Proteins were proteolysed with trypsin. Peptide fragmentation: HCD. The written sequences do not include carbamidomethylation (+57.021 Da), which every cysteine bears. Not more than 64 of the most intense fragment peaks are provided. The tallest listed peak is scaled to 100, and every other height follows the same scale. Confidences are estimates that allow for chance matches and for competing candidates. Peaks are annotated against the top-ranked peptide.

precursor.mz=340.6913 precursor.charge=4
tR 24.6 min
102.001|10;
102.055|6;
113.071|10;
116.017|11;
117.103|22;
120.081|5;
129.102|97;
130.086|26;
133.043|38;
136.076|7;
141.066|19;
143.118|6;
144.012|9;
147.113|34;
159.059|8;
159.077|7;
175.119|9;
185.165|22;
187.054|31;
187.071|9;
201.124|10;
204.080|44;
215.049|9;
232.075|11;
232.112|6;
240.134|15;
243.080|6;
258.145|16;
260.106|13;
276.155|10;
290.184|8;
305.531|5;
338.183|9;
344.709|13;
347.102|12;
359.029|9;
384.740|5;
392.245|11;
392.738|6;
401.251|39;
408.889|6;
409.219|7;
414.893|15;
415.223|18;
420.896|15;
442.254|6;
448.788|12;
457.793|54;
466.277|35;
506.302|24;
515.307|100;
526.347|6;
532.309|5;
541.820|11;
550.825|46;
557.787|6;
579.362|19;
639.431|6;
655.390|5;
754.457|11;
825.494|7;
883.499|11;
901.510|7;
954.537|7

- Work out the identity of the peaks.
  147.113 -> y1 | 276.155 -> y2 | 532.309 -> y5 | 344.709 -> y6 2+ | 401.251 -> y7 2+ | 457.793 -> y8 2+ | 305.531 -> y8 3+ | 515.307 -> y9 2+ | 550.825 -> y10 2+ | 420.896 -> y11 3+ | 260.106 -> b2 | 129.102 -> y1-H2O | 130.086 -> y1-NH3 | 258.145 -> y2-H2O | 392.245 -> y7-H2O 2+ | 392.738 -> y7-NH3 2+ | 448.788 -> y8-H2O 2+ | 506.302 -> y9-H2O 2+ | 541.820 -> y10-H2O 2+ | 232.112 -> a2 | 159.077 -> internal-AD-CO | 187.071 -> internal-AD | 204.080 -> internal-CA-CO | 232.075 -> internal-CA | 347.102 -> internal-CAD | 102.055 -> imm. E | 133.043 -> imm. C(cam)

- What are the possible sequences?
  VCADLIRGAKEK
Conf.: 0.99

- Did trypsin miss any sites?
  The count is 2, after R7 and K10.

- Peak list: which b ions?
  b2.

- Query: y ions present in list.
  y1, y2, y5, y6, y7, y8, y9, y10 and y11.

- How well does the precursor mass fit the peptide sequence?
  The m/z should be 340.6908 in theory, so the error is +1.5 ppm.